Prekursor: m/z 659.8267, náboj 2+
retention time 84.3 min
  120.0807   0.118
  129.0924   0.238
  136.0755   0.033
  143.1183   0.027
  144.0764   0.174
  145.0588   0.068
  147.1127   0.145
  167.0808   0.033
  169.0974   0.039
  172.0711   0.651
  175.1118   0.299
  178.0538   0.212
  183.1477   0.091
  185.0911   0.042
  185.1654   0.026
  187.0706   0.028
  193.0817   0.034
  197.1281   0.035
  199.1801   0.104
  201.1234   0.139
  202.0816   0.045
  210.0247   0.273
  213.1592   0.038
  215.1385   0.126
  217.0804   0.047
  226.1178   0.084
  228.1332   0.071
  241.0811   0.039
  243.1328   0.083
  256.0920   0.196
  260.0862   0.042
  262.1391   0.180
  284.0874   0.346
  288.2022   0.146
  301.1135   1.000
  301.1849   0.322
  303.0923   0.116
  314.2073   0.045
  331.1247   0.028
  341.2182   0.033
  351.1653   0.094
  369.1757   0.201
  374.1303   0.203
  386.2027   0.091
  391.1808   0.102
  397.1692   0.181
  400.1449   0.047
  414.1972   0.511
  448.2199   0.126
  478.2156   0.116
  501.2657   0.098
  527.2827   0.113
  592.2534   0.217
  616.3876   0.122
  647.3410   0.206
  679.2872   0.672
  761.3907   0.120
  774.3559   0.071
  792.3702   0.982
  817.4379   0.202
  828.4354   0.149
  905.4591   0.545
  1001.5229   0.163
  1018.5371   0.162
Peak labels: 147.1127 = y1, 262.1391 = y2, 391.1808 = y3, 478.2156 = y4, 592.2534 = y5, 679.2872 = y6, 792.3702 = y7, 905.4591 = y8, 1018.5371 = y9, 172.0711 = b1, 301.1135 = b2, 414.1972 = b3, 527.2827 = b4, 774.3559 = y7-H2O, 284.0874 = b2-NH3, 397.1692 = b3-NH3, 144.0764 = a1, 386.2027 = a3, 201.1234 = int LS, 202.0816 = int SN, 215.1385 = int EL-CO, 217.0804 = int SE, 243.1328 = int EL, 314.2073 = int ILS, 331.1247 = int NSE
Likeliest peptide: (carb)-QELILSNSEDK
Confidence: good
Mods: carbamylation on the N-terminus
Chemical formula: C54H91N15O23
Monoisotopic mass: 1317.6412 Da
Share of listed intensity explained: 60%
From protein: Coatomer subunit alpha (COPA, P53621)
Protein's organism: Homo sapiens
Stretches of unproven order: none

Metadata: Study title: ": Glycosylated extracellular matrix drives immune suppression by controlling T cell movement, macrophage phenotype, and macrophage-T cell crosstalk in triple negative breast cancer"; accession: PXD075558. Material from Homo sapiens was analysed. The protease here was trypsin. Spectrometer: Q Exactive.